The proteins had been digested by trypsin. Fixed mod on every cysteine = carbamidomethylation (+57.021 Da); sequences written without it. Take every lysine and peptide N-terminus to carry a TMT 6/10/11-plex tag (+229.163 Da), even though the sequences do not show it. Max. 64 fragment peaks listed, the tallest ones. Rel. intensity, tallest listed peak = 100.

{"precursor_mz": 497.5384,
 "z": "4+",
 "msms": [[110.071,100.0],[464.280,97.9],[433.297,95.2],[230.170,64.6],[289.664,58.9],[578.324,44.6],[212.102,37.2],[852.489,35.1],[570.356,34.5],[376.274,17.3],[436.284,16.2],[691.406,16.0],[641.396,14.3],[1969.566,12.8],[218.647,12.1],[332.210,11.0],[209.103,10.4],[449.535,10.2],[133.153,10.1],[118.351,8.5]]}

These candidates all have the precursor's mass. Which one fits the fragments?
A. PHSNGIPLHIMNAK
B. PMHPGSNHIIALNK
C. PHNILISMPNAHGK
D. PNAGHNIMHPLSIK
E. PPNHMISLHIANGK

Pick C, PHNILISMPNAHGK. The counts of b and y ions that match are 2 for A, 1 for B, 9 for C, 1 for D and 2 for E.

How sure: 0.99
Fragment matches: 110.071 is immonium H, 209.103 is internal-AH, 212.102 is internal-PN, 230.170 is tag ion, 289.664 is b(3)++, 376.274 is y(1)+, 433.297 is y(2)+, 436.284 is a(2)+, 464.280 is b(2)+, 570.356 is y(3)+, 578.324 is b(3)+, 641.396 is y(4)+, 691.406 is b(4)+, 852.489 is y(6)+